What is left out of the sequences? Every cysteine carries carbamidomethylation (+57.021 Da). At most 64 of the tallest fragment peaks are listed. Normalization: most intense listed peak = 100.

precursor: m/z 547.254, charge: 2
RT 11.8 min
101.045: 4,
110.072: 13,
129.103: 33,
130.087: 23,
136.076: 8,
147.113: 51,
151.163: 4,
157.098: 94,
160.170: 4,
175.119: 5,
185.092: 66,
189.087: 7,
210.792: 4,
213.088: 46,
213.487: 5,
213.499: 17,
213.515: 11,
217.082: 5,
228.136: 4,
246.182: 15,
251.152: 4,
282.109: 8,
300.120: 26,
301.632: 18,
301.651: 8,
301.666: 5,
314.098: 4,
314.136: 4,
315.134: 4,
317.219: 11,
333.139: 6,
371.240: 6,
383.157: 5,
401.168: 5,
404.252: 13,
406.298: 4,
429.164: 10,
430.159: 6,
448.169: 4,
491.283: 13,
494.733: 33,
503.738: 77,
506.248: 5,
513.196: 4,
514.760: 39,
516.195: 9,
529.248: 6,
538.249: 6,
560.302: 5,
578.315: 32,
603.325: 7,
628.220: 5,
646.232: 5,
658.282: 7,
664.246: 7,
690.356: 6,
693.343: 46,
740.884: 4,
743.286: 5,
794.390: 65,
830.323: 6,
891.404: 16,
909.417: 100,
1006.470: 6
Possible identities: {"SPDTDSSSAVK": "confident, 99%"}
Modified residues: none | Monoisotopic mass: 1092.4935 Da | Backbone bonds with an ion: 10 of 10 | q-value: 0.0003 | Neutral mass: 1092.493 Da | Stretches of unproven order: none
Labelled peaks:
101.045: 4 (?),
110.072: 13 (?),
129.103: 33 (y1-H2O),
130.087: 23 (y1-NH3),
136.076: 8 (?),
147.113: 51 (y1),
151.163: 4 (?),
157.098: 94 (a2),
160.170: 4 (?),
175.119: 5 (?),
185.092: 66 (b2),
189.087: 7 (internal DT-CO),
210.792: 4 (?),
213.088: 46 (internal PD),
213.487: 5 (?),
213.499: 17 (?),
213.515: 11 (?),
217.082: 5 (internal DT),
228.136: 4 (?),
246.182: 15 (y2),
251.152: 4 (?),
282.109: 8 (b3-H2O),
300.120: 26 (b3),
301.632: 18 (?),
301.651: 8 (?),
301.666: 5 (?),
314.098: 4 (?),
314.136: 4 (internal PDT),
315.134: 4 (?),
317.219: 11 (y3),
333.139: 6 (internal SSSA),
371.240: 6 (?),
383.157: 5 (b4-H2O),
401.168: 5 (b4),
404.252: 13 (y4),
406.298: 4 (?),
429.164: 10 (internal PDTD),
430.159: 6 (?),
448.169: 4 (?),
491.283: 13 (y5),
494.733: 33 (y10-H2O^2),
503.738: 77 (y10^2),
506.248: 5 (?),
513.196: 4 (?),
514.760: 39 (?),
516.195: 9 (b5),
529.248: 6 (?),
538.249: 6 (precursor-H2O^2),
560.302: 5 (y6-H2O),
578.315: 32 (y6),
603.325: 7 (?),
628.220: 5 (?),
646.232: 5 (?),
658.282: 7 (?),
664.246: 7 (?),
690.356: 6 (?),
693.343: 46 (y7),
740.884: 4 (?),
743.286: 5 (?),
794.390: 65 (y8),
830.323: 6 (b9-H2O),
891.404: 16 (y9-H2O),
909.417: 100 (y9),
1006.470: 6 (y10)

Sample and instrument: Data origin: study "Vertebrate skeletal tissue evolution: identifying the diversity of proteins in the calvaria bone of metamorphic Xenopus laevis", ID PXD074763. Taxonomy: Xenopus laevis. Sample details: material: calvaria bone (frontoparietal); time: stage NF60 (metamorphic tadpole). Digestion protease: trypsin. Acquisition details: instrument Q Exactive HF-X, fragmentation HCD.